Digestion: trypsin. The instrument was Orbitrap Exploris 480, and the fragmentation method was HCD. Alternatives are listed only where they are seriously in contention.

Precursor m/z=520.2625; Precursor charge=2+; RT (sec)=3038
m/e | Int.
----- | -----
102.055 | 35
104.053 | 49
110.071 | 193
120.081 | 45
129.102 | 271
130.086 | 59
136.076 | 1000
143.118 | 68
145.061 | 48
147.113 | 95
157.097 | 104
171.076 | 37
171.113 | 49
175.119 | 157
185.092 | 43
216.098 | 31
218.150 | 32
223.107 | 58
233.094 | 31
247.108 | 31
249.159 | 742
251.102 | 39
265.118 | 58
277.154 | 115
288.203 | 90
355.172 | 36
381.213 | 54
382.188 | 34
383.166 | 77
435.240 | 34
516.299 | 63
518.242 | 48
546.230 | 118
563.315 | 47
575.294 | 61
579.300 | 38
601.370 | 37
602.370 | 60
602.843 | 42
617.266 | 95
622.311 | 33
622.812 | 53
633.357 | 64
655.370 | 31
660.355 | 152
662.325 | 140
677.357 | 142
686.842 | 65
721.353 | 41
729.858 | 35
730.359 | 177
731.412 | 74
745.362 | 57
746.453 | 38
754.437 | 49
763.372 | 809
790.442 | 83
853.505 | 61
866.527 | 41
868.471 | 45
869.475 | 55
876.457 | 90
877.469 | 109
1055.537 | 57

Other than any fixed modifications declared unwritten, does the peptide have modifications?
No, none.

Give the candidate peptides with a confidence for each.
YITSGHYAK
Est. probability: 0.99

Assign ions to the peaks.
147.113  y(1) +K
218.150  y(2) +A
381.213  y(3) +Y
575.294  y(5) +GH
662.325  y(6) +S
763.372  y(7) +T
382.188  y(7)++
876.457  y(8) +I
277.154  b(2) +YI
129.102  y(1)-H2O
130.086  y(1)-NH3
745.362  y(7)-H2O
249.159  a(2)
145.061  internal-SG
383.166  internal-TSGH
110.071  Imm-H
136.076  Imm-Y

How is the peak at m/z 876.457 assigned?
The identity of the m/z 876.457 peak is y(8): the last 8 residues (ITSGHYAK), charge 1+.